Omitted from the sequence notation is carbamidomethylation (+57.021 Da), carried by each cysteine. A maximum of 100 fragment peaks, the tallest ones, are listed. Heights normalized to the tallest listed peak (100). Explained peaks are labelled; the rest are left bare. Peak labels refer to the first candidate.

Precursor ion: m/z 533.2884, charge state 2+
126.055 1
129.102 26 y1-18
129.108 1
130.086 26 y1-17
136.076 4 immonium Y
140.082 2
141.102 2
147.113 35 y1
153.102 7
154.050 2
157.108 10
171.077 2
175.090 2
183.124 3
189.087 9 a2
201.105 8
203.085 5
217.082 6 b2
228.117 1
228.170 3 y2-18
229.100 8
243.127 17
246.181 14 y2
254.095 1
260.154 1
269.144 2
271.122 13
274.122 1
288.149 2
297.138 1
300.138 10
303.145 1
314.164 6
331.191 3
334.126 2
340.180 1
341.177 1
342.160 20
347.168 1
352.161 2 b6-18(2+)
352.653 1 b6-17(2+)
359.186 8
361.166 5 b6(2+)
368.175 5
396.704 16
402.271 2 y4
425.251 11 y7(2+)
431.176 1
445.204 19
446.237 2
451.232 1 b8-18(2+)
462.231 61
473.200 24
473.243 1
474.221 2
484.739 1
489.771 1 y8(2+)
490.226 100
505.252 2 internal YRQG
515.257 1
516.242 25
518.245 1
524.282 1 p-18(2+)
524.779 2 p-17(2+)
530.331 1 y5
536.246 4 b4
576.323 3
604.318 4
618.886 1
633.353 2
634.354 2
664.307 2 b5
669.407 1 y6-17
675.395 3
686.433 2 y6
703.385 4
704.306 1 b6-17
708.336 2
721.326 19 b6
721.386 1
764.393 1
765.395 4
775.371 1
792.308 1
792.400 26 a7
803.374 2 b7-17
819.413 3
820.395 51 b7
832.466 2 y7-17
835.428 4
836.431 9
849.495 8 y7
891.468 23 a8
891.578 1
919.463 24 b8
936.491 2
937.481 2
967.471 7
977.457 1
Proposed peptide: SEYRQGVVK
How sure: secure
PTMs: none; Elemental formula: C46H76N14O15; Calculated monoisotopic mass: 1064.5615 Da; Mass error: +0.7 ppm; From protein: Nuclear pore complex protein (LOC113505821, A0A7E5WVA0); Position in protein: 529-537; Protein's organism: Trichoplusia ni

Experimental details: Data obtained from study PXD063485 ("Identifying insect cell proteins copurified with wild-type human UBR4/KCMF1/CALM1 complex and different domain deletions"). Source organism: Trichoplusia ni. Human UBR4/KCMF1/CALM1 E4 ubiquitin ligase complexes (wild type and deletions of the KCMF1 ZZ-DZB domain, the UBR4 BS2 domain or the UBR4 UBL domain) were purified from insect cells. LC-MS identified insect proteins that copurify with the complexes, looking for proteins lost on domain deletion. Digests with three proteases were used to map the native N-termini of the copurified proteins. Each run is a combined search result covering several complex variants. Protease used: trypsin. How were the spectra acquired? On Orbitrap Exploris 480, using HCD.